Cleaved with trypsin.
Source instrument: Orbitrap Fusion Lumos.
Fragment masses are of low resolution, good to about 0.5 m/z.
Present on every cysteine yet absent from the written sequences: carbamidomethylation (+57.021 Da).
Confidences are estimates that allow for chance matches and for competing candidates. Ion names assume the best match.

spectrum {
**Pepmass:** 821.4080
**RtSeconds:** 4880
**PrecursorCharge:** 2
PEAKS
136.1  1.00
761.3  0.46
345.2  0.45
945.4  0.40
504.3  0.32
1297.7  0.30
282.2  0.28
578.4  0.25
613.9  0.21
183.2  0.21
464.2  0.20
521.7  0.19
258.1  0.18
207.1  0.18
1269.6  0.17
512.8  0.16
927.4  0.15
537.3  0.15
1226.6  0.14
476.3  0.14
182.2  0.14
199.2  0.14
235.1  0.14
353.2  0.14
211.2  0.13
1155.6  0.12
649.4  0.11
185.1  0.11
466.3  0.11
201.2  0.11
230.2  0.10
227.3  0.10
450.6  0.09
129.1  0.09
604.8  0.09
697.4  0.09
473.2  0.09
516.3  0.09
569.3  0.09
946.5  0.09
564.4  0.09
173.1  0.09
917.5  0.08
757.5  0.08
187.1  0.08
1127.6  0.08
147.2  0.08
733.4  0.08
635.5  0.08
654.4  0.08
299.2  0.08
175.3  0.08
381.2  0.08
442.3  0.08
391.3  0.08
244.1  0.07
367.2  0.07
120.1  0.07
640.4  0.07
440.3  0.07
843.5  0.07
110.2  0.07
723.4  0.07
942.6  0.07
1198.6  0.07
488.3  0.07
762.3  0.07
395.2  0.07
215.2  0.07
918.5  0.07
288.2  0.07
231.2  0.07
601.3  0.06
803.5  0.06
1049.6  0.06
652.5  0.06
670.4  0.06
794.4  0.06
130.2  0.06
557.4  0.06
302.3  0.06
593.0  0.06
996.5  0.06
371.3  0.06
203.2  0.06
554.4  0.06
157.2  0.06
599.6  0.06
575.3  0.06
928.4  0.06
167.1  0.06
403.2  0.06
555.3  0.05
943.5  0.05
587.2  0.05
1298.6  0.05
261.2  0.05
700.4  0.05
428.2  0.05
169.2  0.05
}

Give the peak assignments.
182.2 (y1), 345.2 (y2), 697.4 (y6), 391.3 (b3), 504.3 (b4), 601.3 (b5), 761.3 (b6), 945.4 (b8), 473.2 (b8++), 521.7 (b9++), 1155.6 (b10), 578.4 (b10++), 1226.6 (b11), 613.9 (b11++), 1297.7 (b12), 649.4 (b12++), 927.4 (b8-H2O), 129.1 (a1), 476.3 (a4), 733.4 (a6), 917.5 (a8), 1127.6 (a10), 1198.6 (a11), 1269.6 (a12), 120.1 (immonium F), 136.1 (immonium Y), 762.3 (b6 iso1), 946.5 (b8 iso1), 1298.6 (b12 iso1)

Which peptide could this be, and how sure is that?
RFSLPCPSPLAAYY [99%]

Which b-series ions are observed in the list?
b3, b4, b5, b6, b8, b9, b10, b11 and b12.